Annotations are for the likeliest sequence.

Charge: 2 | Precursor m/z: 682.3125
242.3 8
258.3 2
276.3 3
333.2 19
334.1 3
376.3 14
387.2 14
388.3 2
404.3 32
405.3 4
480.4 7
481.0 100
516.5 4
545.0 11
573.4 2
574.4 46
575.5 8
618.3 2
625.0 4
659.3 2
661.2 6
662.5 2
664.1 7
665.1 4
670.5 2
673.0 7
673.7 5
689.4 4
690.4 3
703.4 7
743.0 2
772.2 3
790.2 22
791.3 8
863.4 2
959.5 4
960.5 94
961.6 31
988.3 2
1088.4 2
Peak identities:
| m/z | ion |
|---|---|
| 376.3 | y1 |
| 574.4 | y3 |
| 703.4 | y4 |
| 863.4 | y5 |
| 960.5 | y6 |
| 481.0 | y6++ |
| 516.5 | y7++ |
| 545.0 | y8++ |
| 625.0 | y9++ |
| 276.3 | b2 |
| 333.2 | b3 |
| 404.3 | b4 |
| 661.2 | b6 |
| 790.2 | b7 |
| 988.3 | b9 |
| 772.2 | b7-H2O |
| 405.3 | b4 13C |
| 575.5 | y3 13C |
| 791.3 | b7 13C |
| 961.6 | y6 13C |
ID: DC[+57.0215]GAPC[+57.0215]EPTK[+229.1629]
Probability: 0.99
Modified residues: carbamidomethylation on C2, carbamidomethylation on C6 and a TMT 6/10/11-plex tag on K10; Elemental formula: C52[13C]4H91N14[15N]O20S2; Precursor error: -0.5 ppm; Organism: Mus musculus; Neutral mass: 1362.610 Da

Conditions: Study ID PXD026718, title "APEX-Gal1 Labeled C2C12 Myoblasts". The biological source of the sample is Mus musculus. Sample details: strain: C2C12; material: myoblast cells; treatment: APEX-galectin-1 proximity labeling; extract: streptavidin enrichment of biotinylated proteins. Proteolytic enzyme: trypsin. Which instrument and fragmentation? Orbitrap Fusion and CID. MS2 resolution: low (0.5 m/z tolerance).